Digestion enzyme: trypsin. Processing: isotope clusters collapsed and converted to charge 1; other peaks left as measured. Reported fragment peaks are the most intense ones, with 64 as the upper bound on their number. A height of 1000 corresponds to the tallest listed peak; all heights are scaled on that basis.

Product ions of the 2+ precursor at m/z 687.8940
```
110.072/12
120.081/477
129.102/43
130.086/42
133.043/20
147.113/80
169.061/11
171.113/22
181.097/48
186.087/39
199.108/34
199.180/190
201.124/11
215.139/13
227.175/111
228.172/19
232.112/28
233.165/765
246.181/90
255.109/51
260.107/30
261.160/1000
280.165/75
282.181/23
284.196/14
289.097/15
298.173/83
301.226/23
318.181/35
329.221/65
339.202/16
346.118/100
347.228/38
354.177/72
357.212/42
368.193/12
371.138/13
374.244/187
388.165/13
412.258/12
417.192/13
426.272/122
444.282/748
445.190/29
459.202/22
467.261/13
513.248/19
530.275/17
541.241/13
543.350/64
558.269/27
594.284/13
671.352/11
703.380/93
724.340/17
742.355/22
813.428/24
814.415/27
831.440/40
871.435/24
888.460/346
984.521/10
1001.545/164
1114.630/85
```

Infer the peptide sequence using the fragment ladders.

From precursor m/z 687.8940 and charge 2+, the neutral mass comes to 1373.773 Da.

Here is the y series, read from the C-terminus and starting from water plus a proton (19.018):
y1 147.113: +128.095 = K
y2 246.181: +99.068 = V
y3 347.228: +101.047 = T
y4 444.282: +97.054 = P
y5 543.350: +99.068 = V
y6 703.380: +160.030 = C(+57.02)
y7 831.440: +128.060 = Q
y8 888.460: +57.020 = G
y9 1001.545: +113.085 = L/I
y10 1114.630: +113.085 = L/I
End of the y ladder to MH+: 260.15 = a gap that could be F + L/I

Series: b; read from: N-terminus; start: a proton (1.007):
b2 261.160: +260.153 = a gap that could be F + L/I
b3 374.244: +113.084 = L/I

Result: <260.153>LLGQC(+57.02)VPTVK, incomplete where a mass is shown. I and L are not distinguished.

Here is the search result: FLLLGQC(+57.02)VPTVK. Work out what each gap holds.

260.153: FL, 260.152 by calculation
Its calculated mass is 1373.774 Da, and the precursor gives 1373.773.

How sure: almost certain, 99%
Fragment assignments: 147.11 y1 | 246.18 y2 | 347.23 y3 | 444.28 y4 | 543.35 y5 | 703.38 y6 | 831.44 y7 | 888.46 y8 | 1001.55 y9 | 1114.63 y10 | 261.16 b2 | 374.24 b3 | 129.10 y1-H2O | 130.09 y1-NH3 | 228.17 y2-H2O | 329.22 y3-H2O | 426.27 y4-H2O | 813.43 y7-H2O | 871.44 y8-NH3 | 984.52 y9-NH3 | 233.17 a2 | 171.11 int LG | 181.10 int PT-H2O | 186.09 int GQ | 199.11 int PT | 199.18 int LL-CO | 201.12 int TV | 227.18 int LL | 232.11 int C(+57.02)V-CO | 260.11 int C(+57.02)V | 284.20 int LLG | 289.10 int QC(+57.02) | 346.12 int GQC(+57.02) | 388.17 int QC(+57.02)V | 412.26 int LLGQ | 459.20 int LGQC(+57.02) | 120.08 imm(F) | 133.04 imm(C(cam))